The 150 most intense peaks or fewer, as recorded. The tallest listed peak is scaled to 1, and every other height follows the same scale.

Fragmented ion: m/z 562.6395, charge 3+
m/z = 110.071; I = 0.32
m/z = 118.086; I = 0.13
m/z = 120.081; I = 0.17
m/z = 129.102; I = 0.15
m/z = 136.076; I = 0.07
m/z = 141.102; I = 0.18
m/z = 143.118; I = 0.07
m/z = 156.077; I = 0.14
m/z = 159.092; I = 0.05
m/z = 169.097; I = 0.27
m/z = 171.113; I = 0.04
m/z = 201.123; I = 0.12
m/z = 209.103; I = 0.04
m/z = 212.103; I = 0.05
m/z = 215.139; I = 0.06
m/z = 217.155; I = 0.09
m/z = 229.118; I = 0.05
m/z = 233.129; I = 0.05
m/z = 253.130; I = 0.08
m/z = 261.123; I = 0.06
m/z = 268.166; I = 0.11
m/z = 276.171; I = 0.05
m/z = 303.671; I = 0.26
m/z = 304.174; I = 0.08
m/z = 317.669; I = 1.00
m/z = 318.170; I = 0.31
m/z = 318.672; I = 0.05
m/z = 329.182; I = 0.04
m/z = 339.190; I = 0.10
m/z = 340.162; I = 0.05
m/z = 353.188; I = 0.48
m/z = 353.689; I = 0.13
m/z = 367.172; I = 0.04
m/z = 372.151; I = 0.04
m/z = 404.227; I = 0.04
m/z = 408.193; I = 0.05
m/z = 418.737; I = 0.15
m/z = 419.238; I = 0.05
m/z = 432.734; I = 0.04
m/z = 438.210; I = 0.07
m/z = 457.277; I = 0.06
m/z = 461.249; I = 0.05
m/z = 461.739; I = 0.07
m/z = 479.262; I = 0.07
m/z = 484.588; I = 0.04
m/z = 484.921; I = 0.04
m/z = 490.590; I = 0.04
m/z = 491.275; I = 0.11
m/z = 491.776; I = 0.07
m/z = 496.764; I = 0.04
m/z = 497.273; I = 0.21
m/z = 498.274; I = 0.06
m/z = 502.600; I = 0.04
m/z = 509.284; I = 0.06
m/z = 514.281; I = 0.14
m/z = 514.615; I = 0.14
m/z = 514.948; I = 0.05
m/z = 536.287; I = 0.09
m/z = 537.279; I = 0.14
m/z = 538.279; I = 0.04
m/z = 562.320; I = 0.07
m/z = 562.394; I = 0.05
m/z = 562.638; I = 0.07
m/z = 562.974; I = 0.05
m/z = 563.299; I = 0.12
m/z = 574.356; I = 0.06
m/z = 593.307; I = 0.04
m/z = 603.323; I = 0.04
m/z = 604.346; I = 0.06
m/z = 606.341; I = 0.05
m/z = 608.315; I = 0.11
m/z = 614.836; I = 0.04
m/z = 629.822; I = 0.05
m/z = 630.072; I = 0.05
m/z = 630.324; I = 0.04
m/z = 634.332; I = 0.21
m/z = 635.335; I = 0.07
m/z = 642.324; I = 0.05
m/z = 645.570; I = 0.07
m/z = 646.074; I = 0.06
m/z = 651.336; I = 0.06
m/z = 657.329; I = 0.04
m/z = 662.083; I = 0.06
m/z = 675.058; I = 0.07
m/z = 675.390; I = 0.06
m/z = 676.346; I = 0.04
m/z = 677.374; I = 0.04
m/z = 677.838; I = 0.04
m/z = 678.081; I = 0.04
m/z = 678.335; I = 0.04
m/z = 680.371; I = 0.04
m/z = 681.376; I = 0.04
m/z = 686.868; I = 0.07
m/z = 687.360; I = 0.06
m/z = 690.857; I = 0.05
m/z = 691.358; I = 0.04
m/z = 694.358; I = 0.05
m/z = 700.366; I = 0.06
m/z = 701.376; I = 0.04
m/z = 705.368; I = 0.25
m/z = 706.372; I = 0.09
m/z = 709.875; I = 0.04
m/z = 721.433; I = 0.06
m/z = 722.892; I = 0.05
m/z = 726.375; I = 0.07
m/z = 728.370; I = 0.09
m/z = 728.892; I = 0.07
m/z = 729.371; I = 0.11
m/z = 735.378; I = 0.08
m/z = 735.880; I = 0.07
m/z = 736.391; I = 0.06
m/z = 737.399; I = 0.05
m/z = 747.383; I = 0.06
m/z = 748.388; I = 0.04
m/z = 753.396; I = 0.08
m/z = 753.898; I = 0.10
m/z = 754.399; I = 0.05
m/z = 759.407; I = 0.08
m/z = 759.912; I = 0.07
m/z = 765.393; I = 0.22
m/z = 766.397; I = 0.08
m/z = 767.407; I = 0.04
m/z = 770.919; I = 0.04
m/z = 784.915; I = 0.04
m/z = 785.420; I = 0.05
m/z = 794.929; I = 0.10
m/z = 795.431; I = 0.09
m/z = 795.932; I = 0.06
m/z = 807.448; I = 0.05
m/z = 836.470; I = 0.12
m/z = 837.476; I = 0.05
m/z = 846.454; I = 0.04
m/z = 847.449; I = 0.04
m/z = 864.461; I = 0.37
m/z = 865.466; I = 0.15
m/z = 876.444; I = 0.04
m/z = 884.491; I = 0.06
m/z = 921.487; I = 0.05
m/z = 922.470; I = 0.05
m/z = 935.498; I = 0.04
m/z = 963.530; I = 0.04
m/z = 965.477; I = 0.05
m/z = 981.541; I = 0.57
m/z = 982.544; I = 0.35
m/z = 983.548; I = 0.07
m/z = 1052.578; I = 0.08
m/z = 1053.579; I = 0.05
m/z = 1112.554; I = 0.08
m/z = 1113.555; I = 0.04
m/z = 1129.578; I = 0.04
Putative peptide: PAVTQHAPYFKGTAVV
Probability correct: 99%
PTMs: none
Formula: C79H120N20O21
Error: +1.8 ppm
Share of listed intensity explained: 56%
Backbone bonds with an ion: 11 of 15
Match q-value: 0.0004
From protein: Thioredoxin-dependent peroxide reductase, mitochondrial (PRDX3, P30048)
Location: 63-78
Precursor neutral mass: 1684.897 Da
Fragment matches:
  110.071 imm(H)
  118.086 y(1)
  120.081 imm(F)
  136.076 imm(Y)
  141.102 a(2)
  143.118 AV-CO internal
  169.097 b(2)
  171.113 AV internal
  201.123 VT internal
  209.103 HA internal
  217.155 y(2)
  233.129 PY-CO internal
  261.123 PY internal
  268.166 b(3)
  276.171 FK internal
  317.669 b(6)++
  318.170 b(6)++ isotope
  318.672 b(6)++ 2nd isotope
  329.182 VTQ internal
  353.188 b(7)++
  353.689 b(7)++ isotope
  367.172 TQH internal
  408.193 PYF internal
  438.210 TQHA internal
  479.262 b(5)-H2O
  491.275 y(9)++
  491.776 y(9)++ isotope
  497.273 b(5)
  498.274 b(5) isotope
  536.287 PYFK internal
  562.638 p+++
  562.974 p+++ isotope
  574.356 y(6)
  593.307 PYFKG internal
  634.332 b(6)
  635.335 b(6) isotope
  677.374 a(7)
  687.360 b(7)-H2O
  690.857 b(13)-H2O++
  691.358 b(13)-H2O++ isotope
  694.358 PYFKGT internal
  705.368 b(7)
  706.372 b(7) isotope
  709.875 y(13)++
  726.375 b(14)-H2O++
  735.378 b(14)++
  735.880 b(14)++ isotope
  759.407 y(14)++
  759.912 y(14)++ isotope
  784.915 b(15)++
  785.420 b(15)++ isotope
  794.929 y(15)++
  795.431 y(15)++ isotope
  795.932 y(15)++ 2nd isotope
  884.491 y(8)
  963.530 y(9)-H2O
  965.477 b(9)
  981.541 y(9)
  982.544 y(9) isotope
  983.548 y(9) 2nd isotope
  1052.578 y(10)
  1053.579 y(10) isotope
  1112.554 b(10)
  1113.555 b(10) isotope

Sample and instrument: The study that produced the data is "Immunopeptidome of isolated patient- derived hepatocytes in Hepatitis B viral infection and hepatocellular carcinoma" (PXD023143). The sample originates from Homo sapiens. Recorded for this sample: extract: HLA-I bound peptides (immunoprecipitation). No digest: the peptides were measured without adding a protease. The instrument in this experiment was Orbitrap Fusion Lumos; ions were fragmented by HCD.